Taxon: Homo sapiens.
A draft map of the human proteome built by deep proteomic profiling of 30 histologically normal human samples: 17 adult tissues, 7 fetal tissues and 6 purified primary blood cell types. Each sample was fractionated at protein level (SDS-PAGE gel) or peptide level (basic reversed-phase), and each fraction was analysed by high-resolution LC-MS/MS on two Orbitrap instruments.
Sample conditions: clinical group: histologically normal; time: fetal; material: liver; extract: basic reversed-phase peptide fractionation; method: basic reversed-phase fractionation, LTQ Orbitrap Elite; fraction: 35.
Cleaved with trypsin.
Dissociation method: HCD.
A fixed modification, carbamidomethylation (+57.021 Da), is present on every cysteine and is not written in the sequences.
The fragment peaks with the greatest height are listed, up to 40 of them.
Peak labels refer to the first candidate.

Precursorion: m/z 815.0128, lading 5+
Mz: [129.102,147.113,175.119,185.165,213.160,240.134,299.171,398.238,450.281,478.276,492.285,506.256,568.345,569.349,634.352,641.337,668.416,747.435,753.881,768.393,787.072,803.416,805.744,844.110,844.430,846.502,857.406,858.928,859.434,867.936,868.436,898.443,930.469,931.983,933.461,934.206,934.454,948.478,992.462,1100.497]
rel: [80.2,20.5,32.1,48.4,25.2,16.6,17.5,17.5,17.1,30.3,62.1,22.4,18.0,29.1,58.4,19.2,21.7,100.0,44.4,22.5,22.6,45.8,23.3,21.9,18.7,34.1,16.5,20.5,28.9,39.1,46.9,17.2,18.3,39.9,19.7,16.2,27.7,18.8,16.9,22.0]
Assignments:
m/z 175.12: y1
m/z 506.26: y4
m/z 634.35: y5
m/z 747.44: y6
m/z 846.50: y7
m/z 492.29: y8(2+)
m/z 753.88: y13(2+)
m/z 803.42: y14(2+)
m/z 867.94: y15(2+)
m/z 931.98: y16(2+)
m/z 805.74: y22(3+)
m/z 948.48: y26(3+)
m/z 213.16: b2
m/z 478.28: b4
m/z 641.34: b5
m/z 898.44: b7
m/z 1100.50: b9
m/z 857.41: b15(2+)
m/z 858.93: y15-H2O(2+)
m/z 185.17: a2
m/z 450.28: a4
m/z 859.43: y15-H2O(2+) 13C
m/z 868.44: y15(2+) 13C
Candidates: {"VLQHYQESDKGEELGPGNVQKEVSSSFDHVIKETTR": "99%"}
Modifications: none | Elemental formula: C175H276N50O62 | Theoretical neutral mass: 4069.9981 Da | Error: +7.2 ppm | Intensity explained: 67% | From protein: Mitochondrial carrier homolog 2 (MTCH2, Q9Y6C9) | Residues: 91-126 | Order taken from the database: V1-L2, Q3-H4, Q6-E7, S8-D9, G11-L14, P16-Q20, S24-D28, E33-T35